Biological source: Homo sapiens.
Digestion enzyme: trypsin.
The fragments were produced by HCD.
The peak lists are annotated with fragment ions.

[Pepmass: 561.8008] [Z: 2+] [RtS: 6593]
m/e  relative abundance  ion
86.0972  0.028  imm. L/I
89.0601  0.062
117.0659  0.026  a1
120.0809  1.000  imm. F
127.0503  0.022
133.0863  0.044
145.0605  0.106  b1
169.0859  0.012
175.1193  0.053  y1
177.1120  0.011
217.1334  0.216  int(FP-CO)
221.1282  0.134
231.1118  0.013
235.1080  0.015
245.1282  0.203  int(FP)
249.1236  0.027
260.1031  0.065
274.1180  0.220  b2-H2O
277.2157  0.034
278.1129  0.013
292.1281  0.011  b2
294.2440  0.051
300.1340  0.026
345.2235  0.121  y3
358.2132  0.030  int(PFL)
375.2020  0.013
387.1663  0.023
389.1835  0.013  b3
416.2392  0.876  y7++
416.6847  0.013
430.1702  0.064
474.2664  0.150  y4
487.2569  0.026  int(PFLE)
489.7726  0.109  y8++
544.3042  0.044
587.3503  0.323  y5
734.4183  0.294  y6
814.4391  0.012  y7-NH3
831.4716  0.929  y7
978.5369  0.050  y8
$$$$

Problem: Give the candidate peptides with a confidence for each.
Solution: [Carbamyl]-TFPFLEGLR
P(correct): 99%

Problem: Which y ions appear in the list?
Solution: y1, y3, y4, y5, y6, y7 and y8.

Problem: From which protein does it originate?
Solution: Nuclear autoantigen Sp-100 (SP100, P23497), residues 71 to 79; the same sequence is also encoded elsewhere (other genes: 1).